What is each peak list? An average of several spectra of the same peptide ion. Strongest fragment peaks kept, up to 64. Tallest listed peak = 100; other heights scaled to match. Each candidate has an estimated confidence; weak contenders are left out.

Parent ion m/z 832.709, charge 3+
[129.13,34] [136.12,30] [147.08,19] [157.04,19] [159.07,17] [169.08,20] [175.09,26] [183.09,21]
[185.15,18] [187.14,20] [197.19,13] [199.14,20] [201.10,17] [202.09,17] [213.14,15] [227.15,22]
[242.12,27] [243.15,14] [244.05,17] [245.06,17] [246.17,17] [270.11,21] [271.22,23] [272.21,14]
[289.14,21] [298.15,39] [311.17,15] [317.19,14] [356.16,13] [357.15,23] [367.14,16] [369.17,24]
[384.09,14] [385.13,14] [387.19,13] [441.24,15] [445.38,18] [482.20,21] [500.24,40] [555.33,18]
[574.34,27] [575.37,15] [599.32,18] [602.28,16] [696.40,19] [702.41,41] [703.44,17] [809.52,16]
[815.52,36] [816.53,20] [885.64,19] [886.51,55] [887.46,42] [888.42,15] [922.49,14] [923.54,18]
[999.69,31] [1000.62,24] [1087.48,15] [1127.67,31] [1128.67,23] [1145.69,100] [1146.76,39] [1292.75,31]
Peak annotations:
159.07 → b2
175.09 → y1
246.17 → y2 or a3
317.19 → y3
441.24 → b4
445.38 → y4
500.24 → y9 2+
574.34 → y5
702.41 → y6
703.44 → y6 isotope
815.52 → y7
816.53 → y7 isotope
886.51 → y8
999.69 → y9
1000.62 → y9 isotope
1127.67 → y10
1128.67 → y10 isotope
Likeliest peptide: ASDS(+79.97)DVDEDELLQIALQEQAAR
Match probability: 75%
Next best: AS(+79.97)DSDVDEDELLQIALQEQAAR (prob. 20%)
The peaks do not settle the modification site.

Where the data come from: Material from Zea mays was analysed. Ion dissociation was performed by HCD. Low-resolution MS/MS; allow 0.5 m/z on fragment masses.